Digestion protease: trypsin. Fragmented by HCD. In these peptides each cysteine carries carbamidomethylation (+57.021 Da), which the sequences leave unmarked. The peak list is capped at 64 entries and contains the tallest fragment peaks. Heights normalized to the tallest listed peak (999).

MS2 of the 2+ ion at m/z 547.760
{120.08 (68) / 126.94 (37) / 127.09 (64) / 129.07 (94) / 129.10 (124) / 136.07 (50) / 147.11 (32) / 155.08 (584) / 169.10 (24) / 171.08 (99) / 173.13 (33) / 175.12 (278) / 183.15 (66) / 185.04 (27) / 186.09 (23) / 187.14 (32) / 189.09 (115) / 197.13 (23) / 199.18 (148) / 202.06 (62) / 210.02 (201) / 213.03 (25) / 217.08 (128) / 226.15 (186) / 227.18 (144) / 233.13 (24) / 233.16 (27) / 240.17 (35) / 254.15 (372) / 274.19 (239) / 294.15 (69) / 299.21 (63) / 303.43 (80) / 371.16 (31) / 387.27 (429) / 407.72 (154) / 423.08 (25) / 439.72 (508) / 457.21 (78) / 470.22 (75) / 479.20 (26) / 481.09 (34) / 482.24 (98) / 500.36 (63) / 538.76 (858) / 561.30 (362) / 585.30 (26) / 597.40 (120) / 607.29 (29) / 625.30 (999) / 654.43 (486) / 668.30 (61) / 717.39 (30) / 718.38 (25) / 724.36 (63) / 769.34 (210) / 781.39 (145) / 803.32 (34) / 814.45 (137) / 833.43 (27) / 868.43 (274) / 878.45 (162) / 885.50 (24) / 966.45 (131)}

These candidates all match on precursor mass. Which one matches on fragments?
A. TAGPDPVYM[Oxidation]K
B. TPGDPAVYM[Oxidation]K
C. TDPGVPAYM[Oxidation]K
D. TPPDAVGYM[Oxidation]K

TDPGVPAYM[Oxidation]K, choice C. Ion matches (b and y): 3 for A, 5 for B, 11 for C and 3 for D.

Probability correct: 99%
Peak labels:
  147.11 y1 +K
  294.15 y2 +M[Oxidation]
  457.21 y3 +Y
  625.30 y5 +PA
  724.36 y6 +V
  781.39 y7 +G
  878.45 y8 +P
  439.72 y8++
  217.08 b2 +TD
  371.16 b4 +PG
  470.22 b5 +V
  129.10 y1-H2O
  561.30 y5-CH4SO
  717.39 y7-CH4SO
  407.72 y8-CH4SO++
  189.09 a2
  538.76 precursor-H2O++
  254.15 PGV internal
  479.20 PAYM[Oxidation] internal
  585.30 PGVPAY internal
  136.07 Imm-Y